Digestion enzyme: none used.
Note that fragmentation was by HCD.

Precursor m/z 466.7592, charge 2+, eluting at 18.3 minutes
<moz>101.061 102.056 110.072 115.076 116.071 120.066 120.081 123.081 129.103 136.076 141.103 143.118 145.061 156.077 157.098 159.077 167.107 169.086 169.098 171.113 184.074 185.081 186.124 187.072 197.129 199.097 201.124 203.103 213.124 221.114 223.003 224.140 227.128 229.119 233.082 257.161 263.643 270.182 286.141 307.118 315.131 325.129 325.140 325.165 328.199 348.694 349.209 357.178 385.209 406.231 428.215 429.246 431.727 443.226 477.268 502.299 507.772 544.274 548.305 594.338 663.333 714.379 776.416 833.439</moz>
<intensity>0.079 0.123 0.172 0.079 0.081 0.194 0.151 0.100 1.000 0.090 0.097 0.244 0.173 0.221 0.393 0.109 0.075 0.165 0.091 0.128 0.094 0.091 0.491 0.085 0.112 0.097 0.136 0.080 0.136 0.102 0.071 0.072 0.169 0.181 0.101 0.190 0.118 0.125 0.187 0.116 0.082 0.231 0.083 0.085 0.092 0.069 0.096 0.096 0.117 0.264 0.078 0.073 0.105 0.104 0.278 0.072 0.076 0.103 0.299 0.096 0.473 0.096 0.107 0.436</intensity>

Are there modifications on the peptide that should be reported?
Modifications to report: none.

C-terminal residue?
Threonine, symbol T.

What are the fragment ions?
120.066: y1, 221.114: y2, 349.209: y3, 406.231: y4, 477.268: y5, 548.305: y6, 663.333: y7, 776.416: y8, 833.439: y9, 157.098: b2, 270.182: b3, 385.209: b4, 102.056: y1-H2O, 203.103: y2-H2O, 129.103: a2, 143.118: internal GL-CO, 159.077: internal DA-CO, 171.113: internal GL, 186.124: internal GK, 187.072: internal DA, 201.124: internal LD-CO, 229.119: internal LD, 257.161: internal AGK, 286.141: internal GLD, 315.131: internal DAAG, 328.199: internal AAGK, 357.178: internal GLDA

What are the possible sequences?
VGLDAAGKTT (0.99)

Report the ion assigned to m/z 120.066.
That peak, m/z 120.066, is y1: the last residue (T), charge 1+.

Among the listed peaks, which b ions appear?
b2, b3 and b4.

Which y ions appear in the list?
y1, y2, y3, y4, y5, y6, y7, y8 and y9.

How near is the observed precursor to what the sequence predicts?
Theoretical m/z = 466.7560, thus error = +6.8 ppm.